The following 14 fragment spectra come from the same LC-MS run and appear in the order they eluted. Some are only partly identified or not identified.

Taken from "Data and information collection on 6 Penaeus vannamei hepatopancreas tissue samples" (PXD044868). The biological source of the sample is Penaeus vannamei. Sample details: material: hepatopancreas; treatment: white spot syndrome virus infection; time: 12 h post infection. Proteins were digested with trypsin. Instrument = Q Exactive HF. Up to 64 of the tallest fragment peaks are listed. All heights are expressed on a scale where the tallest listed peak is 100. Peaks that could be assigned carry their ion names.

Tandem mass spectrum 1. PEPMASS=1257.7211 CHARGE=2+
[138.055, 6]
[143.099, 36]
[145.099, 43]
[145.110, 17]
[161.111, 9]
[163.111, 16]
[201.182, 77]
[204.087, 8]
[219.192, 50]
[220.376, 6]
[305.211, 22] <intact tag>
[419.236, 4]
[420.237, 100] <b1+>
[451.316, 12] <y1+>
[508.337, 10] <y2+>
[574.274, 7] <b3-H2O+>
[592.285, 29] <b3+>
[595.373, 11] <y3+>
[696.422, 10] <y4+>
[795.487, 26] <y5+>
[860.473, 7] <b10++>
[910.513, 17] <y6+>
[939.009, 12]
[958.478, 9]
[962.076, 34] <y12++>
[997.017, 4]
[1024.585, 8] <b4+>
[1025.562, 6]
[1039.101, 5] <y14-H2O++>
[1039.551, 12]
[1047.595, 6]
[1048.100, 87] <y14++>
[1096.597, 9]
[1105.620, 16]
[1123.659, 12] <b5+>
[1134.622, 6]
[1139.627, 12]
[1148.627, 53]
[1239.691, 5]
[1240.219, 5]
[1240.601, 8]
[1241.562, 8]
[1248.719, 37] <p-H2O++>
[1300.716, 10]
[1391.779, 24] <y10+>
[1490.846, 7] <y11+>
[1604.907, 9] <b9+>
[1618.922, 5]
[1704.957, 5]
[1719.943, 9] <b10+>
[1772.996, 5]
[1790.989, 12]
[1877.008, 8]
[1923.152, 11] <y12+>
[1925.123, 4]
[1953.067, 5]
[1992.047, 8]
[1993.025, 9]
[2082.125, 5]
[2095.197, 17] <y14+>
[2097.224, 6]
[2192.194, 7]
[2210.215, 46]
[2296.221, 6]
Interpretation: [iTRAQ8plex]-N[Deamidated]GDK[iTRAQ8plex]VPLRDDVTSGK[iTRAQ8plex] (prob. 99%)
PTMs: an iTRAQ 8-plex tag on the N-terminus, deamidation on N1, an iTRAQ 8-plex tag on K4 and an iTRAQ 8-plex tag on K15
Theoretical neutral mass: 2513.4217 Da
Bonds covered: 10 of 14
Observed mass: 2513.428 Da
Order taken from the database: G2-D3, P6-D9

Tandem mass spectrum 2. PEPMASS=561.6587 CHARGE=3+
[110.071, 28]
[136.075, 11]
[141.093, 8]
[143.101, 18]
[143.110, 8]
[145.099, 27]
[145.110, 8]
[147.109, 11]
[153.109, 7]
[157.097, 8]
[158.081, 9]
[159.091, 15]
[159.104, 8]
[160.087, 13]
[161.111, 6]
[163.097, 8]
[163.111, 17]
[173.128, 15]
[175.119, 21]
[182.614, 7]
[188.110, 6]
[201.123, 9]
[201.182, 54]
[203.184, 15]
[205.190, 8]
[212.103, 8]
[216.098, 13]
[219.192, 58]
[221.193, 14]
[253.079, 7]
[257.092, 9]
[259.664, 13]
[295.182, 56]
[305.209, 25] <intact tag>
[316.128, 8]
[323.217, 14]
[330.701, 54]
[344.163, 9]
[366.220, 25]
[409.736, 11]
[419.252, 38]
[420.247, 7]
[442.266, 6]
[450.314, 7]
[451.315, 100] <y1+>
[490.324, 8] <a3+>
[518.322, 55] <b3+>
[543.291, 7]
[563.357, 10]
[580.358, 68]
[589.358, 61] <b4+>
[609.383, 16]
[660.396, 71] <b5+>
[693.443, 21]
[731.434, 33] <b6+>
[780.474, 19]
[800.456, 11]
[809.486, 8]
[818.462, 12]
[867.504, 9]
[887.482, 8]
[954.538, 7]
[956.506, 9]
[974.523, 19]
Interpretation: [iTRAQ8plex]-AAAAAAATQ[Deamidated]QAK[iTRAQ8plex] as its M+1 isotope (prob. 25%) or [iTRAQ8plex]-AAAAAAATQQ[Deamidated]AK[iTRAQ8plex] as its M+1 isotope (prob. 20%)
Observed mass: 1681.954 Da (M+1 peak)

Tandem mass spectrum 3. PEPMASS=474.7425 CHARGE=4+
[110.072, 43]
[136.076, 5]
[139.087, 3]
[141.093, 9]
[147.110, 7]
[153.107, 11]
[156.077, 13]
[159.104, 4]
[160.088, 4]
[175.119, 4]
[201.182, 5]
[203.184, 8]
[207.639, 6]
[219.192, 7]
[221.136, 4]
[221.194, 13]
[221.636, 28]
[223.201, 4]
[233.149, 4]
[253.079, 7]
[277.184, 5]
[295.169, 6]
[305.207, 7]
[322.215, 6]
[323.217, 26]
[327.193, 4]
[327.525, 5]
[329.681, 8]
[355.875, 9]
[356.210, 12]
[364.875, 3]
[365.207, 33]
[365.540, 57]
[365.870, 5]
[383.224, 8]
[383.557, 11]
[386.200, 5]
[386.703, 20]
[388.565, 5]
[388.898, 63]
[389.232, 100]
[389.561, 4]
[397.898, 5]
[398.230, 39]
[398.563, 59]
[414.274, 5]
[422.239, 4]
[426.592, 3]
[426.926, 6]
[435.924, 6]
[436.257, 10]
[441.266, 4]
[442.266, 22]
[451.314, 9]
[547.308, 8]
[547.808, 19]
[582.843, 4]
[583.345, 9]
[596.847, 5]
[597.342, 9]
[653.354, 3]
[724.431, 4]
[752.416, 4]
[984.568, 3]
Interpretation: unassigned
Observed mass: 1894.941 Da

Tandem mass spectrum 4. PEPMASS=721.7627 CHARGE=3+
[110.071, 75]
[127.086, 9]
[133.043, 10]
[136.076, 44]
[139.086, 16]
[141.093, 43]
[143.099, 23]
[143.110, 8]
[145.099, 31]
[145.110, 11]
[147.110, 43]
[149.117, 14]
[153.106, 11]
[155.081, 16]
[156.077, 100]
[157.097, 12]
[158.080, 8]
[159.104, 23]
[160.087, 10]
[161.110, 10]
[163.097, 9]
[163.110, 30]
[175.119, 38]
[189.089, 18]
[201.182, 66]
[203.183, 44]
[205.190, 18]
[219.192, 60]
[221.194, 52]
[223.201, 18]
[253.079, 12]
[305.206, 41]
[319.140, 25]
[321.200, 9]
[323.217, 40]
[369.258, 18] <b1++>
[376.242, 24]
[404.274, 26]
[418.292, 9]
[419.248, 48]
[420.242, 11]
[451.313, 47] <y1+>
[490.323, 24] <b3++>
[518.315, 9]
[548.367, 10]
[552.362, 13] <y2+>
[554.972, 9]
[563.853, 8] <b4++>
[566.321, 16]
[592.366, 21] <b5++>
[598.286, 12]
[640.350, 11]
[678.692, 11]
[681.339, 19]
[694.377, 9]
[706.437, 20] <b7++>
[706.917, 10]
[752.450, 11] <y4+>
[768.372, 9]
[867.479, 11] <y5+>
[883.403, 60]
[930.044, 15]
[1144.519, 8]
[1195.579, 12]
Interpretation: [iTRAQ8plex]-K[iTRAQ8plex]IEFGIDAETK[iTRAQ8plex] (prob. 85%)
PTMs: an iTRAQ 8-plex tag on the N-terminus, an iTRAQ 8-plex tag on K1 and an iTRAQ 8-plex tag on K11
Theoretical neutral mass: 2162.2715 Da
Bonds covered: 8 of 10
Observed mass: 2162.266 Da
Termini: one end was not made by the enzyme
Order taken from the database: I2-E3, A8-E9

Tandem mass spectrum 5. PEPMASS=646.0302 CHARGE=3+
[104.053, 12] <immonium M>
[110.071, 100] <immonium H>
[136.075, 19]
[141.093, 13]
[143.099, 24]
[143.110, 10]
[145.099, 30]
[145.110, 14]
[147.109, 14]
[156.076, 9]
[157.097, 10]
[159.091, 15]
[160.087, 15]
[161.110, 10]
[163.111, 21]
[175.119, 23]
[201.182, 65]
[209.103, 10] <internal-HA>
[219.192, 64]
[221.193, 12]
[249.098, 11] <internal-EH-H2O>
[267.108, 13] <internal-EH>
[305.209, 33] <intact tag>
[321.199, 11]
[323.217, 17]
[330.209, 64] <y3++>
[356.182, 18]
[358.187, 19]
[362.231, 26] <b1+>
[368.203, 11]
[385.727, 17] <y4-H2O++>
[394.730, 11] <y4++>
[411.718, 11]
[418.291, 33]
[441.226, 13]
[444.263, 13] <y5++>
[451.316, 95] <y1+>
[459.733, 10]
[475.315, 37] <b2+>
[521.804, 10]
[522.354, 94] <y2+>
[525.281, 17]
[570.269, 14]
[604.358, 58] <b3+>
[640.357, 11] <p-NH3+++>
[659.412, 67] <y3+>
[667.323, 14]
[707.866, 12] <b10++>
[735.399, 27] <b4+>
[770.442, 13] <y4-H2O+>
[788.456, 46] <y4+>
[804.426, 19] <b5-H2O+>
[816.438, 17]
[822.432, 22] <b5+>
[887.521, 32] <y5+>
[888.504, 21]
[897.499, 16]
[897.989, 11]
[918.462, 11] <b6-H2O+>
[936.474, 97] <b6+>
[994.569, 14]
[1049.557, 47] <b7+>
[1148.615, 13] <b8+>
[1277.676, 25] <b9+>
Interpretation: [iTRAQ8plex]-GIEMSNIVEHAK[iTRAQ8plex] (prob. 99%)
PTMs: an iTRAQ 8-plex tag on the N-terminus and an iTRAQ 8-plex tag on K12
Theoretical neutral mass: 1935.0709 Da
Bonds covered: 11 of 11
Taxon: Penaeus vannamei
Observed mass: 1935.069 Da
Termini: one end was not made by the enzyme
Order taken from the database: none

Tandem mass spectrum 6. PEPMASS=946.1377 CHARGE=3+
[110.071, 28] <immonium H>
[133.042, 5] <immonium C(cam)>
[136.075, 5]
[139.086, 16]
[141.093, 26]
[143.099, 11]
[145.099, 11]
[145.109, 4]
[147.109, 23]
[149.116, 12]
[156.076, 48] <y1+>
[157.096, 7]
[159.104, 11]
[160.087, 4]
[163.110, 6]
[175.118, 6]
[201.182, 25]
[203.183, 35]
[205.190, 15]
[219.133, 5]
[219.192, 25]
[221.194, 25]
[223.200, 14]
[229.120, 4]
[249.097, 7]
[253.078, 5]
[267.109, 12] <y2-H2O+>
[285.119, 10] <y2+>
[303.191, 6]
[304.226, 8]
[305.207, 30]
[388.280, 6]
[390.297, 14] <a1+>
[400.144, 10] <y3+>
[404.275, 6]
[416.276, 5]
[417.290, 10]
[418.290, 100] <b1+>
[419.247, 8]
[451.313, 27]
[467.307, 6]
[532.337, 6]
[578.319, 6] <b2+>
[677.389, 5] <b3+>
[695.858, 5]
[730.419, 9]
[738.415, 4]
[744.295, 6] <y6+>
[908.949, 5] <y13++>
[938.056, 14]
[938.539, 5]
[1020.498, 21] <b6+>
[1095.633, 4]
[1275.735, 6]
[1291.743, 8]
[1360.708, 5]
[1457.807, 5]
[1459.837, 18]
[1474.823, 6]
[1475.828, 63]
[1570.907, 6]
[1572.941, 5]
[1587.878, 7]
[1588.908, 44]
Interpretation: [iTRAQ8plex]-LC[Carbamidomethyl]VNNDPDK[iTRAQ8plex]IISDAC[Carbamidomethyl]LDEH (prob. 90%)
PTMs: an iTRAQ 8-plex tag on the N-terminus, carbamidomethylation on C2, an iTRAQ 8-plex tag on K9 and carbamidomethylation on C15
Theoretical neutral mass: 2835.3993 Da
Bonds covered: 8 of 18
Taxon: Penaeus vannamei
Observed mass: 2835.391 Da
Termini: one end was not made by the enzyme
Order taken from the database: N4-D6, P7-D13, A14-L16

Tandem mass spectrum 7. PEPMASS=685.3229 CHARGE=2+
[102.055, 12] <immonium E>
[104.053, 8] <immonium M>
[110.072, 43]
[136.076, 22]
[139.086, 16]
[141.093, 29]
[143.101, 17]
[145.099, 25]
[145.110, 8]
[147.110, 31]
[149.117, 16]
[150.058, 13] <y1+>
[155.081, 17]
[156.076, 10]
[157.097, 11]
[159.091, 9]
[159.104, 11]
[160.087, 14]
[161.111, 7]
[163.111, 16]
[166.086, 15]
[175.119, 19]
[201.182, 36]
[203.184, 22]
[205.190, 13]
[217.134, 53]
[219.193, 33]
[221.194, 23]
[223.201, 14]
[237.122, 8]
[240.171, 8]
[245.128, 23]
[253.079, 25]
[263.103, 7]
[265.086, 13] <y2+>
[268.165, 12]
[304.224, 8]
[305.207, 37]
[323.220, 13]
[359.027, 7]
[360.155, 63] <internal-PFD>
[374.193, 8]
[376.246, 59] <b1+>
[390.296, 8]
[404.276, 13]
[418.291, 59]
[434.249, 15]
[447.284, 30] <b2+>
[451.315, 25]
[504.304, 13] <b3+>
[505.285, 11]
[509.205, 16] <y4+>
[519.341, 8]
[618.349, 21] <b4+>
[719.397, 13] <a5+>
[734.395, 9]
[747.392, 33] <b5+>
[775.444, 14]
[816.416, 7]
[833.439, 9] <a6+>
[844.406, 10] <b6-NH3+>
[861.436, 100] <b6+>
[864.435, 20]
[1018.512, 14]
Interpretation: [iTRAQ8plex]-AAGNENPFDM (prob. 99%)
PTMs: an iTRAQ 8-plex tag on the N-terminus
Theoretical neutral mass: 1368.6287 Da
Bonds covered: 8 of 9
Observed mass: 1368.631 Da
Termini: one end was not made by the enzyme
Order taken from the database: P7-F8

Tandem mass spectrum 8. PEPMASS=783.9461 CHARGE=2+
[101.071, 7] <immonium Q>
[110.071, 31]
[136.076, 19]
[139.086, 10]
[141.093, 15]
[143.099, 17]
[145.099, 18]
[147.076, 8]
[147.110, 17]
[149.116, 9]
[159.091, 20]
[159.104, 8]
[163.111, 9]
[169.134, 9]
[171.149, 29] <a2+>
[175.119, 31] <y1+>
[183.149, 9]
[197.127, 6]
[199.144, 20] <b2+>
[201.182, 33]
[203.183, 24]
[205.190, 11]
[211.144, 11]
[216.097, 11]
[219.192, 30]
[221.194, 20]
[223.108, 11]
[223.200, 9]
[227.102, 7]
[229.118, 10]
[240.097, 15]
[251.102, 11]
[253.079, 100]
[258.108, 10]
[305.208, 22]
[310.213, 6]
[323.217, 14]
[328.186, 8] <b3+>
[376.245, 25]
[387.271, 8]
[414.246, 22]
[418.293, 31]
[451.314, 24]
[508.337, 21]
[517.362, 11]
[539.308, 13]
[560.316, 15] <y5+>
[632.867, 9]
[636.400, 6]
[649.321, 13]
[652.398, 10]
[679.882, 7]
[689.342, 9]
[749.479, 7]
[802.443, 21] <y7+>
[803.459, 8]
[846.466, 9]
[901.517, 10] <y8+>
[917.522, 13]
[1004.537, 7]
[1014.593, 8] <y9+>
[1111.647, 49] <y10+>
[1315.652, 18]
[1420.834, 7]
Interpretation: VVEQPLVLEGLSQR (prob. 99%)
PTMs: none
Theoretical neutral mass: 1565.8777 Da
Bonds covered: 8 of 13
Taxon: Penaeus vannamei
Observed mass: 1565.878 Da
Order taken from the database: L8-E9, G10-Q13

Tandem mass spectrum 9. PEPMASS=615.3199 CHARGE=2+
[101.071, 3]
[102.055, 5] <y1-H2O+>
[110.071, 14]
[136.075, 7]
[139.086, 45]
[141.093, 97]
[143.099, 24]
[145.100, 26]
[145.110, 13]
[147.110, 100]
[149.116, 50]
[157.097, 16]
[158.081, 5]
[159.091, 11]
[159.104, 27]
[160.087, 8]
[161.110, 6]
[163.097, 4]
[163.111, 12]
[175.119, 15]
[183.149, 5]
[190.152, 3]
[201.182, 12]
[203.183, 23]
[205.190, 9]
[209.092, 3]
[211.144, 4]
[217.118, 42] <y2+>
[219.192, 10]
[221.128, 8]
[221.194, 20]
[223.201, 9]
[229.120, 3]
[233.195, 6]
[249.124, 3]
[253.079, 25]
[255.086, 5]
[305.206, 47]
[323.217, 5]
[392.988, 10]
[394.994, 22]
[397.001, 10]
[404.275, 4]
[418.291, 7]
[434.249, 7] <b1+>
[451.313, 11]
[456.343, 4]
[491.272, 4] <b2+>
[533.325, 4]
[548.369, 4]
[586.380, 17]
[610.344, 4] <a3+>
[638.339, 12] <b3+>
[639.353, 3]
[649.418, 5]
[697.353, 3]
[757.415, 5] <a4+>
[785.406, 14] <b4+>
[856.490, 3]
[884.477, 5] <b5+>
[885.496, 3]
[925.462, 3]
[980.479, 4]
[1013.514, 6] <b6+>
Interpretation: [iTRAQ8plex]-EGFFVEPT (prob. 65%)
Observed mass: 1228.625 Da

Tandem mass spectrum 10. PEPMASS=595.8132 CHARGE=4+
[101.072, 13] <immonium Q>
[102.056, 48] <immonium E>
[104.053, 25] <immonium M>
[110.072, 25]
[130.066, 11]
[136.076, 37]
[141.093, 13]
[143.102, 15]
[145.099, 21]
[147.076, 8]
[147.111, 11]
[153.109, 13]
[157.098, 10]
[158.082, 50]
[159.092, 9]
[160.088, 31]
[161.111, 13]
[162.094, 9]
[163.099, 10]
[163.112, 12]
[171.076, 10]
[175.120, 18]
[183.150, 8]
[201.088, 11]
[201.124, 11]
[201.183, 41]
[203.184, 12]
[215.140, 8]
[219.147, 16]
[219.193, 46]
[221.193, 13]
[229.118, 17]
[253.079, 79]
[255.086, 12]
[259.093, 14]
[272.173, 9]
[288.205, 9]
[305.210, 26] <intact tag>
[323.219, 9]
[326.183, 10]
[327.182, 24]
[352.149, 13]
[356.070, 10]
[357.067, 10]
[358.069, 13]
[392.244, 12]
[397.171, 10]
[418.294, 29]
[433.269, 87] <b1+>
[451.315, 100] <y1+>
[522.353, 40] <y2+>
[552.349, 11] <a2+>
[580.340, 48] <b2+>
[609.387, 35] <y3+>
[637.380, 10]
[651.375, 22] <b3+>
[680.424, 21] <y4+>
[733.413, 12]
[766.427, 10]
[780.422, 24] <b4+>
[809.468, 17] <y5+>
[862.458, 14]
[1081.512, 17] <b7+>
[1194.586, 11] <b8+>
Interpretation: [iTRAQ8plex]-QFAEEN[Deamidated]GLMFVEASAK[iTRAQ8plex] (prob. 95%)
PTMs: an iTRAQ 8-plex tag on the N-terminus, deamidation on N6 and an iTRAQ 8-plex tag on K16
Theoretical neutral mass: 2379.2242 Da
Bonds covered: 11 of 15
Taxon: Penaeus vannamei
Observed mass: 2379.224 Da
Order taken from the database: E5-G7, M9-V11

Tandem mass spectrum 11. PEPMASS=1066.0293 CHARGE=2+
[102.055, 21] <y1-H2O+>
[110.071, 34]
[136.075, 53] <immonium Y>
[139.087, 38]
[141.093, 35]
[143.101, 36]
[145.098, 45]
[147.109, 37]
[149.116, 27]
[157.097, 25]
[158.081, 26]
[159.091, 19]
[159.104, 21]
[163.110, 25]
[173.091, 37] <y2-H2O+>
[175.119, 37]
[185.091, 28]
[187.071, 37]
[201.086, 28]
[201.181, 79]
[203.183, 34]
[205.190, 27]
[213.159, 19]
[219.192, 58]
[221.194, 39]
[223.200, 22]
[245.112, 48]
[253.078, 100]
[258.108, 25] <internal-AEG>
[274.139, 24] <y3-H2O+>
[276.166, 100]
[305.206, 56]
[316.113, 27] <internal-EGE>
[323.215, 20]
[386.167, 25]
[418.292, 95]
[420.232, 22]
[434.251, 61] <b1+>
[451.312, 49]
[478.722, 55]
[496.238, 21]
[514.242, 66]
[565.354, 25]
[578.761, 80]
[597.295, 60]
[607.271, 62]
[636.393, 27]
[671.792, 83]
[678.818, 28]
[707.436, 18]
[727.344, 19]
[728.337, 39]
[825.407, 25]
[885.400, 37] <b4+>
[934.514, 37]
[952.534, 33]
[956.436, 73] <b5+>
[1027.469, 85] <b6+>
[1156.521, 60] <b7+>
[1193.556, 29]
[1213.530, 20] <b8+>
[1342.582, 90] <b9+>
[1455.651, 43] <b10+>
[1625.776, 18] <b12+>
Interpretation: [iTRAQ8plex]-EYC[Carbamidomethyl]QAAEGELVAITTAT (prob. 99%)
PTMs: an iTRAQ 8-plex tag on the N-terminus and carbamidomethylation on C3
Theoretical neutral mass: 2130.0458 Da
Bonds covered: 9 of 16
Observed mass: 2130.044 Da
Termini: one end was not made by the enzyme
Order taken from the database: Y2-Q4, V11-A12, I13-T17

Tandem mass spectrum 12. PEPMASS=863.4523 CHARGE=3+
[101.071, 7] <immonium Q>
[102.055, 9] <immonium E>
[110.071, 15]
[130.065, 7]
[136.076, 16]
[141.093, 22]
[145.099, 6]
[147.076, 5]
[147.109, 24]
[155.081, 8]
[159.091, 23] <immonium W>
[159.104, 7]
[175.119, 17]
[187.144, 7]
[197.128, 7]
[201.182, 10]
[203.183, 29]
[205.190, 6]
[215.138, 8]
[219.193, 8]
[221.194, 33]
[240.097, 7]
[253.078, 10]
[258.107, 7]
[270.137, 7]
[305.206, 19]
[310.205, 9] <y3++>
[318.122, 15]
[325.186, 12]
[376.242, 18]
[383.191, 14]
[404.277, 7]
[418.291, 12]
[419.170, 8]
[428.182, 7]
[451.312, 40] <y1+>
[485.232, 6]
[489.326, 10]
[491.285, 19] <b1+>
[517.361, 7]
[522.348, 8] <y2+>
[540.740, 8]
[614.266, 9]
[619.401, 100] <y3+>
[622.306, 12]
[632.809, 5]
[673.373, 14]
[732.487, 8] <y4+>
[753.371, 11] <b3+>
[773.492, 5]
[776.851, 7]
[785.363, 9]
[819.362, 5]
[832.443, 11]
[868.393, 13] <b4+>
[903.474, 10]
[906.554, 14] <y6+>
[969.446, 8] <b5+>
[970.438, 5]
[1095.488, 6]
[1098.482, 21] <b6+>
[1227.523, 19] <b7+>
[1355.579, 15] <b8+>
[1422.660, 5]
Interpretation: [iTRAQ8plex]-WMMDTEQ[Deamidated]QLTISSLPAK[iTRAQ8plex] (prob. 98%)
PTMs: an iTRAQ 8-plex tag on the N-terminus, deamidation on Q7 and an iTRAQ 8-plex tag on K17
Theoretical neutral mass: 2587.3487 Da
Bonds covered: 12 of 16
Taxon: Penaeus vannamei
Observed mass: 2587.335 Da
Order taken from the database: L9-I11

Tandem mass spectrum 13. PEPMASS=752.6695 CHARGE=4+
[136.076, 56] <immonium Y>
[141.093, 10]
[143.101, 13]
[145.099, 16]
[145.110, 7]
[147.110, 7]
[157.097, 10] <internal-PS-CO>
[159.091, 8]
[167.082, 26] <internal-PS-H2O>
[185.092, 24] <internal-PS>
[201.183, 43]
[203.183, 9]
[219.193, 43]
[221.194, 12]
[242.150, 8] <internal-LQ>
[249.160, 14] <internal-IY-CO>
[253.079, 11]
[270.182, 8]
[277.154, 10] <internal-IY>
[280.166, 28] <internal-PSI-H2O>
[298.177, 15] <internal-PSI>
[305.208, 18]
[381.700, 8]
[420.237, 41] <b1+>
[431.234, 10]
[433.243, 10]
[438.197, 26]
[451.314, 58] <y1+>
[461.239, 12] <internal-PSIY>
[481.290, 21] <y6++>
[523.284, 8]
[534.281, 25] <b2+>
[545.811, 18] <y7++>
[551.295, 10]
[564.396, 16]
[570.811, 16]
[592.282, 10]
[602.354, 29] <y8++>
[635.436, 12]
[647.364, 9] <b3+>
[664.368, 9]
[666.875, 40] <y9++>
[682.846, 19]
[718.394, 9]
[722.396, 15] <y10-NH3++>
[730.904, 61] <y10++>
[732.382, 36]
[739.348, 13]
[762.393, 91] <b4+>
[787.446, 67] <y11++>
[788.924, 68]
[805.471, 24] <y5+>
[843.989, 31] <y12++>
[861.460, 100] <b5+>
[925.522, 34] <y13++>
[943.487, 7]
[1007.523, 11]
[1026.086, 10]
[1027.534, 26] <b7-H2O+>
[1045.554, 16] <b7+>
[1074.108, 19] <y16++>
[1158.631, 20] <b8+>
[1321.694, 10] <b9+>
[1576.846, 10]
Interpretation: [iTRAQ8plex]-N[Deamidated]NIDVPSIYILQELERPGAEK[iTRAQ8plex] (prob. 95%)
PTMs: an iTRAQ 8-plex tag on the N-terminus, deamidation on N1 and an iTRAQ 8-plex tag on K21
Theoretical neutral mass: 3006.6487 Da
Bonds covered: 16 of 20
Taxon: Penaeus vannamei
Observed mass: 3006.649 Da
Order taken from the database: P6-S7, P17-E20

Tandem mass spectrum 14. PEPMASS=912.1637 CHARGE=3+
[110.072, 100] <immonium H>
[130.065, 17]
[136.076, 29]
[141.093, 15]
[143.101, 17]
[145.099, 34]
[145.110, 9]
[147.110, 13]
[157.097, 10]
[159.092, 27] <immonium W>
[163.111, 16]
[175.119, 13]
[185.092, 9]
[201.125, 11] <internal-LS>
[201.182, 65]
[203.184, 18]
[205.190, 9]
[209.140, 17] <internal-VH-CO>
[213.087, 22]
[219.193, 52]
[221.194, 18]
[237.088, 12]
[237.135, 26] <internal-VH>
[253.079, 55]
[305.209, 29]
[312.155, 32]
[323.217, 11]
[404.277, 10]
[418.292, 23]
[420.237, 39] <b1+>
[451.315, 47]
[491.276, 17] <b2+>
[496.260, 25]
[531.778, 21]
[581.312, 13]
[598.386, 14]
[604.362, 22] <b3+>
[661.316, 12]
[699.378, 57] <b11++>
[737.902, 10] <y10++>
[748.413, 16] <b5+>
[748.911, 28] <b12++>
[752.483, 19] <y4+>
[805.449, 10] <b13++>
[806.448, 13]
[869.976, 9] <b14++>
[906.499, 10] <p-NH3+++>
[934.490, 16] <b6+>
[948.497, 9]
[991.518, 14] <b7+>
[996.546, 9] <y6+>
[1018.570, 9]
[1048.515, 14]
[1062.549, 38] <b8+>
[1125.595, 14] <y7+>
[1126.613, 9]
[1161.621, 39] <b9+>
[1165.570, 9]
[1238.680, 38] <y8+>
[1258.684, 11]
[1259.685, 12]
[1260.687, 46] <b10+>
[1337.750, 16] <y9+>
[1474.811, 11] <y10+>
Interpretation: [iTRAQ8plex]-DALSGWGAVVHVIEEDK[iTRAQ8plex]VTT (prob. 98%)
PTMs: an iTRAQ 8-plex tag on the N-terminus and an iTRAQ 8-plex tag on K17
Theoretical neutral mass: 2733.4799 Da
Bonds covered: 14 of 19
Taxon: Penaeus vannamei
Observed mass: 2733.469 Da
Termini: one end was not made by the enzyme
Order taken from the database: S4-G5, E15-D16, K17-T20